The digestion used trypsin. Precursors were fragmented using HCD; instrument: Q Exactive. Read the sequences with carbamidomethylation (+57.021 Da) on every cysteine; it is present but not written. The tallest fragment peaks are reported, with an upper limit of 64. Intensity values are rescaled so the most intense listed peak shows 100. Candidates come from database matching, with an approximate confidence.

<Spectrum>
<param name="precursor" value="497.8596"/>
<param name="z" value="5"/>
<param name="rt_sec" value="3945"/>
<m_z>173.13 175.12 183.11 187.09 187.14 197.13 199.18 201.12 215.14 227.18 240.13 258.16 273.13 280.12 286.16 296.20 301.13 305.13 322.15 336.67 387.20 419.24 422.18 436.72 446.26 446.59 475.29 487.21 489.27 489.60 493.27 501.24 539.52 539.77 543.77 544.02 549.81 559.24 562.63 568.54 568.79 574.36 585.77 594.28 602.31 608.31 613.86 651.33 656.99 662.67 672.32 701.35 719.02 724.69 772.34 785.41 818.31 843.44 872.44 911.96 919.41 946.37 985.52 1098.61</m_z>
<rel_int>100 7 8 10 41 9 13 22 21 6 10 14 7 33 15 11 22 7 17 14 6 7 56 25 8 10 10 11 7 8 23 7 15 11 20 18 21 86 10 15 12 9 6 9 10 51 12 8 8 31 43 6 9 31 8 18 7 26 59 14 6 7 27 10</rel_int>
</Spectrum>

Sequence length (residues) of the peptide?
The peptide is 20 residues long.

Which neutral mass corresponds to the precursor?
The expression (m/z − 1.00728) × 5 evaluates to 2484.262 Da.

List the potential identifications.
1. LTVWYHSDEQKLISIIHSCR | 0.99

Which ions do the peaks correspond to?
internal-TV-CO (173.13); y4 (559.24); y7 (872.44); y3 (422.18); y15³⁺ (608.31); y5 (672.32); a2 (187.14); y4²⁺ (280.12); y16³⁺ (662.67); y17³⁺ (724.69); y8 (985.52); y14²⁺ (843.44); y7²⁺ (436.72); y8²⁺ (493.27); internal-TV (201.12); internal-YH (301.13); b2 (215.14); y9²⁺ (549.81); y6 (785.41); internal-VW (286.16); y15²⁺ (911.96); y5²⁺ (336.67); internal-VW-CO (258.16); internal-LI-CO (199.18); y10²⁺ (613.86); internal-WYH (487.21); b3-H2O (296.20); y4³⁺ (187.09); y9 (1098.61); y14³⁺ (562.63); b2-H2O (197.13); internal-TV-H2O (183.11); internal-YH-CO (273.13); y1 (175.12); internal-LI (227.18); internal-TVW (387.20)

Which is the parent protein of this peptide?
Extended synaptotagmin-1 (Esyt1, Q3U7R1), residues 965 to 984.